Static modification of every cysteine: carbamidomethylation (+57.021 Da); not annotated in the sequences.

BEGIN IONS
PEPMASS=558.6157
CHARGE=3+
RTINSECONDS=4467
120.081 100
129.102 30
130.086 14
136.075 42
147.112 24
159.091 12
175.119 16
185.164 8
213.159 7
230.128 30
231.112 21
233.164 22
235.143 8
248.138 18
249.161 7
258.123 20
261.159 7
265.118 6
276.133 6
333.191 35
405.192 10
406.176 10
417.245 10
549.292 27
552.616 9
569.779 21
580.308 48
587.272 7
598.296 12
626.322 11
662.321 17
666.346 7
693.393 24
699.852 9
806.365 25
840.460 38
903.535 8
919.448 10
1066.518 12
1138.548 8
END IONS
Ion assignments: 147.112: y1 +K, 333.191: y2 +W, 1138.548: y8, 569.779: y8++, 626.322: y9++ +I, 699.852: y10++ +F, 276.133: b2 +QF, 549.292: b8++, 129.102: y1-H2O, 130.086: y1-NH3, 258.123: b2-H2O, 405.192: b3-H2O, 406.176: b3-NH3, 662.321: b10-H2O++, 248.138: a2, 552.616: precursor-H2O+++, 233.164: internal FI-CO, 261.159: internal FI, 120.081: imm F, 136.075: imm Y, 159.091: imm W
First choice: QFFIYIEREDWK (almost certain, 99%)
Mods: none | Molecular formula: C81H112N18O21 | Bond coverage: 6 of 11 | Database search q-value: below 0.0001 | Observed mass: 1672.825 Da | Residues the ladder does not order: Q1-F2, Y5-R8, E9-D10

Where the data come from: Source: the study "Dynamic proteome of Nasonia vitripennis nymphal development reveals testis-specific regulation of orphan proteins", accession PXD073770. The sample analysed here came from Nasonia vitripennis. Enzyme used for proteolysis: trypsin. The instrument in this experiment was Q Exactive HF.